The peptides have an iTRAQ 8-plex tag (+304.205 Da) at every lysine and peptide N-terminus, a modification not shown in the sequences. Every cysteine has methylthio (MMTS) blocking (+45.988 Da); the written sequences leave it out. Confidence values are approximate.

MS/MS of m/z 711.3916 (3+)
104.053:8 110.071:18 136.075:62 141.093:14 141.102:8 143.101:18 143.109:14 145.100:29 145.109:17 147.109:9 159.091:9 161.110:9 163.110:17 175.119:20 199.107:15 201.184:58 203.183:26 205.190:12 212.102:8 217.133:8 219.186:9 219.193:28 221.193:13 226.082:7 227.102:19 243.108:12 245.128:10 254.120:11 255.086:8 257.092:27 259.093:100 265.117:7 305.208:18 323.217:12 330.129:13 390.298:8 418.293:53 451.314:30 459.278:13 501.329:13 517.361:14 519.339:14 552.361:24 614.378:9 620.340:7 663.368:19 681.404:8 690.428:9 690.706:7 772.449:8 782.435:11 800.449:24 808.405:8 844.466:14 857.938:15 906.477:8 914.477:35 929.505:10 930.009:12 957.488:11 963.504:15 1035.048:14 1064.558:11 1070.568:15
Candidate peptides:
1. LVEGSYFDRFYK [90%]
Modified residues: only the fixed ones
Calculated mass: 2131.1563 Da
Error: -1.6 ppm
Share of listed intensity explained: 21%
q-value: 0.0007
Observed mass: 2131.153 Da
Order not fixed by the main ion series: E3-D8, R9-F10
What each peak is: 451.314 is y1, 614.378 is y2, 459.278 is y4(2+), 808.405 is y10(2+), 857.938 is y11(2+), 418.293 is b1, 517.361 is b2, 772.449 is b5-H2O, 390.298 is a1, 136.075 is Y immonium, 305.208 is tag ion

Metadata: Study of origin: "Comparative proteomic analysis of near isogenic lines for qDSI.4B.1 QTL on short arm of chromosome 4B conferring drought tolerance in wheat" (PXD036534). Sample organism: Triticum aestivum. Near-isogenic wheat lines differing at the drought tolerance QTL qDSI.4B.1 on chromosome 4BS (tolerant versus susceptible isolines) were grown under well-watered or drought stress conditions, and flag leaves were sampled 7 days after anthesis. Leaf proteomes were compared by iTRAQ 8-plex labelling to find proteins behind the tolerance, with three biological replicates. Recorded for this sample: strain: near-isogenic line pair qDSI.4B.1-8; material: flag leaf; time: 7 days after anthesis; fraction: 8. The protease here was trypsin. The measurements were made on Q Exactive HF.